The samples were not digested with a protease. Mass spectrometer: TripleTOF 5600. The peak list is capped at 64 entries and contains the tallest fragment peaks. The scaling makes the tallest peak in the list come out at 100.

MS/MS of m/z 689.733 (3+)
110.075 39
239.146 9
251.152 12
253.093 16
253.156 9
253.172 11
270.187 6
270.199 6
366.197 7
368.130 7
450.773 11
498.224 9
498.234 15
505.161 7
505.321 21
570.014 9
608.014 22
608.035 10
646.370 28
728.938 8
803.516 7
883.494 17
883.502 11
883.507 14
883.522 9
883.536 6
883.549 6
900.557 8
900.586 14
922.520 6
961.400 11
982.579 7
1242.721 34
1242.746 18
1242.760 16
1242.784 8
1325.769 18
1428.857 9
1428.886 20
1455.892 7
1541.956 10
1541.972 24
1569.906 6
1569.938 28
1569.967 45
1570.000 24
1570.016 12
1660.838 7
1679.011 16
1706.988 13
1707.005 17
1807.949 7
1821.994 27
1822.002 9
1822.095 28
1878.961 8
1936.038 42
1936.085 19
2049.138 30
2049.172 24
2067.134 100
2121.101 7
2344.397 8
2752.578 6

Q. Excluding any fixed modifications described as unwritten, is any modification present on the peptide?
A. Negative.

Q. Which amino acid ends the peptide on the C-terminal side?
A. Leucine or isoleucine, symbol L/I.

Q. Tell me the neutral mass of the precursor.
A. 2066.177 Da, from (m/z − 1.00728) × 3.

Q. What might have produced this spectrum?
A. IRLVFRDVKDTILHDNL
Confidence: near certain
Runners-up: none

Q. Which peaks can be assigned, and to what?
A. 1242.721 = b10; 1569.938 = b13; 1936.085 = b16; 1325.769 = b11-18; 1707.005 = b14; 1679.011 = a14; 498.234 = y4; 450.773 = b7^2; 253.172 = b2-17; 1541.956 = a13; 883.522 = b7-17; 1822.002 = b15; 728.938 = b12^2; 900.557 = b7; 982.579 = b8-17; 270.187 = b2

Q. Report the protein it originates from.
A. Guanine nucleotide-binding protein subunit alpha-13 (GNA13, Q14344), residues 355 to 371.